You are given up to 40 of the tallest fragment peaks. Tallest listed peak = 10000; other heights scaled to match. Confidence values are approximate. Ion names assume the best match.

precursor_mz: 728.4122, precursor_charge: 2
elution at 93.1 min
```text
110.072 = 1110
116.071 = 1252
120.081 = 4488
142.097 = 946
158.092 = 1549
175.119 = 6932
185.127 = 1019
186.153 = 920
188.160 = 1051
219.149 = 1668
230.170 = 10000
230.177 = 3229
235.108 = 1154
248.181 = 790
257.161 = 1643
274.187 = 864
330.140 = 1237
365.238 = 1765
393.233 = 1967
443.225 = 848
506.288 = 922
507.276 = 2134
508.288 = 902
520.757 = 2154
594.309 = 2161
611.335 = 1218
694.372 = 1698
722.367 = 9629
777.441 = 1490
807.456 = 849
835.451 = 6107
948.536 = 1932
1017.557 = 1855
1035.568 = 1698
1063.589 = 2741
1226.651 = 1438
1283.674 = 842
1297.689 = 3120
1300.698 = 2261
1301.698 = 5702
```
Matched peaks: 120.08 is imm. F | 158.09 is y1-NH3 | 175.12 is y1 | 230.17 is cleaved tag | 235.11 is internal-SF | 257.16 is y2-NH3 | 274.19 is y2 | 330.14 is internal-NSQ | 365.24 is a1 | 393.23 is b1 | 443.23 is internal-NSQL | 507.28 is b2 | 508.29 is y4 | 594.31 is b3 | 694.37 is a4 | 722.37 is b4 | 807.46 is a5 | 835.45 is b5 | 948.54 is b6 | 1017.56 is b7-H2O | 1035.57 is b7 | 1063.59 is y9
Possible sequences:
#1 [+229.1629]-YNSQLLSFVR [0.99]
Modified residues: a TMT 6/10/11-plex tag on the N-terminus | Elemental formula: C64[13C]4H107N16[15N]O18 | Calculated mass: 1454.8085 Da | Precursor error: +1.0 ppm | Source protein: Transferrin receptor protein 1 (TFRC, P02786) | Location: 614-623

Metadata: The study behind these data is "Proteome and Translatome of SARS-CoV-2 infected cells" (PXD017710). Sample organism: Homo sapiens. Conditions of this sample: run type: fraction series; material: cells; fraction: 6. Enzyme used for proteolysis: trypsin. Instrument: Q Exactive HF, HCD.